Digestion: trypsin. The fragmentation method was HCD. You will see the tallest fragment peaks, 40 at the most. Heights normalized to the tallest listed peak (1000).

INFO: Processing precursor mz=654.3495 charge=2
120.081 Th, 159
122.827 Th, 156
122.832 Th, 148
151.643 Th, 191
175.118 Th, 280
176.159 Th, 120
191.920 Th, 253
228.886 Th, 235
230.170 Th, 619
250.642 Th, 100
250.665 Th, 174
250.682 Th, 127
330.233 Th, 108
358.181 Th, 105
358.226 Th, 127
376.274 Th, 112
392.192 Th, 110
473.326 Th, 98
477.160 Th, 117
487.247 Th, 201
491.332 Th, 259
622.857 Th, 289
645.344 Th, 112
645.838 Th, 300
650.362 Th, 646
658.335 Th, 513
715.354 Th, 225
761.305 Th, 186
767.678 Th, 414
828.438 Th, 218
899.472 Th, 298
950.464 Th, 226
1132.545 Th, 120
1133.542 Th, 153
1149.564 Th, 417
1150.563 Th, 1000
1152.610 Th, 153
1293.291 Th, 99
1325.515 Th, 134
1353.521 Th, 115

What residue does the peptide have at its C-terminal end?
R, arginine.

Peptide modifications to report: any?
Yes. What should be reported: a TMT 6/10/11-plex tag on the N-terminus.

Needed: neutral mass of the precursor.
1306.684 Da [(m/z − 1.00728) × 2].

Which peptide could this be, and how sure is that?
[TMT6plex]-QADNGLAFSR
Reliability: fairly high, 95%

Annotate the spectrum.
120.081	immonium F
175.118	y(1)
230.170	cleaved tag
330.233	a(1)
358.226	b(1)
392.192	y(3)-NH3
645.344	precursor-H2O²⁺
645.838	precursor-NH3²⁺
650.362	y(6)
658.335	b(4)
715.354	b(5)
828.438	b(6)
899.472	b(7)
950.464	y(9)

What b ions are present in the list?
b1, b4, b5, b6 and b7.